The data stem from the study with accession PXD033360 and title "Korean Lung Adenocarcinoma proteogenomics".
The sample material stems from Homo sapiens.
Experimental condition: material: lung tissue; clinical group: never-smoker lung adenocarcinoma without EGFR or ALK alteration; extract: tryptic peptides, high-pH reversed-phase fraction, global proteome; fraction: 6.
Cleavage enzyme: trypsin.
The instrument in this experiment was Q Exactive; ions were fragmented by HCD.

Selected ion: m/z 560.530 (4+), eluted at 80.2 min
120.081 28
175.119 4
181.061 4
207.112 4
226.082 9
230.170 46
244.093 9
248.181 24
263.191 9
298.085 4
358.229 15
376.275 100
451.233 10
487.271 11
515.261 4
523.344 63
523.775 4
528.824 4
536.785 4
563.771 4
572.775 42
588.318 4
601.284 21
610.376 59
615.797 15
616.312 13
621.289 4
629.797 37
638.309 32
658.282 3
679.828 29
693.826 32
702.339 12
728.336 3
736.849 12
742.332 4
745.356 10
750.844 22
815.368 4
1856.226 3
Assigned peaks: 376.28 (y1 +K(+229.16)), 523.34 (y2 +F), 610.38 (y3 +S), 358.23 (b1 +(+229.16)-Q), 487.27 (b2 +E), 616.31 (b3 +E), 745.36 (b4 +E), 451.23 (b5^2+ +R), 515.26 (b6^2+ +Q), 572.78 (b7^2+ +D), 601.28 (b8^2+ +G), 629.80 (b9^2+ +G), 693.83 (b10^2+ +Q), 750.84 (b11^2+ +N), 815.37 (b12^2+ +E), 728.34 (b4-NH3), 563.77 (b7-H2O^2+), 621.29 (b9-NH3^2+), 742.33 (b11-NH3^2+), 588.32 (a3), 244.09 (QD internal), 120.08 (immonium F), 230.17 (intact tag)
Proposed peptide: (+229.16)-QEEERQDGGQNESFK(+229.16), probability 99%
Mods: a TMT 6/10/11-plex tag on the N-terminus and a TMT 6/10/11-plex tag on K15 | Calculated monoisotopic mass: 2238.0918 Da | Intensity explained: 75% | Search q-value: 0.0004 | Precursor neutral mass: 2238.091 Da